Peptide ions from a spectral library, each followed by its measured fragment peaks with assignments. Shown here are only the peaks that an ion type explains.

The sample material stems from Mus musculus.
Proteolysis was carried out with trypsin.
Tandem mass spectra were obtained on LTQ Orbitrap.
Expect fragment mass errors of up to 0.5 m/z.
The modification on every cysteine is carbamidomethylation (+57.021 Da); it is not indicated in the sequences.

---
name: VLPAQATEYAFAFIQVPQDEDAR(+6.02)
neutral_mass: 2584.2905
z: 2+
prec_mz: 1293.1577
mz: [836.35,837.23,935.52,973.38,1044.26,1045.53,1063.52,1173.46,1176.56,1177.48,1186.92,1191.38,1244.50,1262.54,1263.45,1323.84,1391.61,1394.61,1409.47,1410.54,1522.59,1541.63,1612.69,1650.66,1721.74,1731.90,1749.73,1775.84]
intensity: [99,1,24,3,7,4,16,3,25,2,11,8,2,16,2,13,3,12,23,2,25,10,4,16,2,6,100,4]
annotation: ["y7","y7 isotope","y8","b9","b10","y9-H2O","y9","b11-H2O","y10","y10 isotope","y21 2+","b11","b12-H2O","b12","b12 isotope","y11","b13-H2O","y12","b13","b13 isotope","b14","y13","y14","b15","a16","b16-H2O","b16","y15"]
Probability correct: 0.99

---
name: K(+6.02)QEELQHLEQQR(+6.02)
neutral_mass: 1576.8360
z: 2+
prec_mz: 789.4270
mz: [309.22,392.32,419.18,437.29,566.30,567.26,634.41,658.25,679.38,680.56,713.28,722.48,744.43,745.39,746.36,762.26,780.70,816.42,817.52,882.46,899.42,900.48,926.39,927.45,928.41,944.46,945.44,995.48,996.56,1012.51,1013.57,1057.53,1058.48,1123.57,1124.53,1141.52,1142.51,1168.48,1186.53,1187.60,1297.51,1315.55,1316.60,1443.61]
intensity: [6,4,6,38,48,6,9,15,54,8,73,34,10,12,4,15,100,93,21,6,26,3,10,25,6,37,11,7,3,27,8,48,11,4,6,31,9,3,33,7,5,41,15,4]
annotation: ["y2","b3","y3-H2O","y3","y4","y4 isotope","b5","y10 2+","y5","y5 isotope","y11-H2O 2+","y11 2+","b6-H2O","b6-NH3","b6-NH3 isotope","b6","prec-H2O 2+","y6","y6 isotope","b7-NH3","b7","b7 isotope","y7-H2O","y7-NH3","y7-NH3 isotope","y7","y7 isotope","b8-NH3","b8-NH3 isotope","b8","b8 isotope","y8","y8 isotope","b9-H2O","b9-NH3","b9","b9 isotope","y9-H2O","y9","y9 isotope","y10-H2O","y10","y10 isotope","y11"]
Probability correct: 0.99